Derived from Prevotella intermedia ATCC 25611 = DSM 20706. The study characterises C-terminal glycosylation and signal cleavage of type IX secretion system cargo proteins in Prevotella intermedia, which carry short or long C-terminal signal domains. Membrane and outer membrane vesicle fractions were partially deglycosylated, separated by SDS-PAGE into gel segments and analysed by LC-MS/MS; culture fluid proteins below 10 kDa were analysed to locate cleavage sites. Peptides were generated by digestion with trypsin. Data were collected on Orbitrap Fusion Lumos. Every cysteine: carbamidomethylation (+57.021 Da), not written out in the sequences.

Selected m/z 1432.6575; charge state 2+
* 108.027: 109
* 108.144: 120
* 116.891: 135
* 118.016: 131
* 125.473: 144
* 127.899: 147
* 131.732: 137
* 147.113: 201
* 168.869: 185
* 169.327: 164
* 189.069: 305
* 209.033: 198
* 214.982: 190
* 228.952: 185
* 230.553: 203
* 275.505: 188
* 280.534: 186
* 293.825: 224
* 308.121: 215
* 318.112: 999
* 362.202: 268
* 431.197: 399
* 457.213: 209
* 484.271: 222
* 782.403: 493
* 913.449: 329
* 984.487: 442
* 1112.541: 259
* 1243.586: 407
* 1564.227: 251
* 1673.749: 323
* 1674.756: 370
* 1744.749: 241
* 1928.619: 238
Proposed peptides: {"GMELIASENFVSDEVMQAMGSYLTNK": 0.90}
Mods: none | Calculated monoisotopic mass: 2863.3078 Da | Share of listed intensity explained: 54% | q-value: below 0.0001 | Species: Prevotella intermedia | Stretches of unproven order: G1-M2, I5-V11, S12-V15, G20-L23, T24-N25
Assigned peaks: 318.112 is b3+, 782.403 is y7+, 984.487 is y9+, 1243.586 is y11+, 431.197 is b4+, 1674.756 is y15+ isotope, 913.449 is y8+, 1673.749 is y15+, 189.069 is b2+, 362.202 is y3+, 1112.541 is y10+, 147.113 is y1+